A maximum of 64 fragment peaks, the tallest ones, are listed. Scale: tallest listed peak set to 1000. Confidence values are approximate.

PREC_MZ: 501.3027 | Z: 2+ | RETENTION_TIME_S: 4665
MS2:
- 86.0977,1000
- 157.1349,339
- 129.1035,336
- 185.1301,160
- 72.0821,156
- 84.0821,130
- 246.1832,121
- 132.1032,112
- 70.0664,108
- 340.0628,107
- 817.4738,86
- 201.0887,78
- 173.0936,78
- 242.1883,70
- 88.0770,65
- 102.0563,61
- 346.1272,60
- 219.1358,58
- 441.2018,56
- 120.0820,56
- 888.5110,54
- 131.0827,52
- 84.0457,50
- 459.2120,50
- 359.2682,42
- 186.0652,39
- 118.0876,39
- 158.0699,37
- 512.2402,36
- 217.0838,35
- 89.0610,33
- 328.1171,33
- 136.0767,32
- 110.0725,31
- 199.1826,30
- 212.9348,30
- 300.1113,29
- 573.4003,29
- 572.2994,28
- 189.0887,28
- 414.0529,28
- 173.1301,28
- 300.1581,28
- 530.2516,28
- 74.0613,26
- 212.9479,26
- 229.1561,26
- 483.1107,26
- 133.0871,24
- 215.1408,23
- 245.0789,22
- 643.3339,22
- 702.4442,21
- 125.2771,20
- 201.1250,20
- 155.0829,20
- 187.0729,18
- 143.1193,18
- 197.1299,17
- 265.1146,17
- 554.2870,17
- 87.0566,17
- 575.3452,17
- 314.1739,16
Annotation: {"118.09": "y1+", "246.18": "y2+", "359.27": "y3+", "573.40": "y5+", "702.44": "y6+", "817.47": "y7+", "888.51": "y8+", "185.13": "b2+", "300.16": "b3+", "530.25": "b5+", "643.33": "b6+", "229.16": "y2-NH3+", "512.24": "b5-H2O+", "157.13": "a2+", "187.07": "int. AD", "197.13": "int. TL-H2O", "215.14": "int. TL", "217.08": "int. DE-CO", "242.19": "int. LK", "245.08": "int. DE", "328.12": "int. DET-H2O", "346.13": "int. DET", "459.21": "int. DETL", "72.08": "V immonium", "74.06": "T immonium", "84.05": "E-H2O immonium", "84.08": "K-NH3 immonium", "86.10": "L/I immonium", "102.06": "E immonium"}
Putative IDs:
1. LADETLLKV 99%
Mods: none | Elemental formula: C45H80N10O15 | Calculated monoisotopic mass: 1000.5805 Da | Mass error: +10.4 ppm | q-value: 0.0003 | Protein's organism: Homo sapiens | Precursor neutral mass: 1000.591 Da

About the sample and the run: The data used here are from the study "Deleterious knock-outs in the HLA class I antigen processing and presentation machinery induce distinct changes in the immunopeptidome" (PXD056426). The sample originates from Homo sapiens. Sample details: strain: HAP1; material: cultured cells; extract: HLA class I immunopeptides (W6/32 immunoprecipitation). Keep in mind that nobody digested this sample with a protease before measuring it. Spectra from Q Exactive HF, fragmentation method HCD.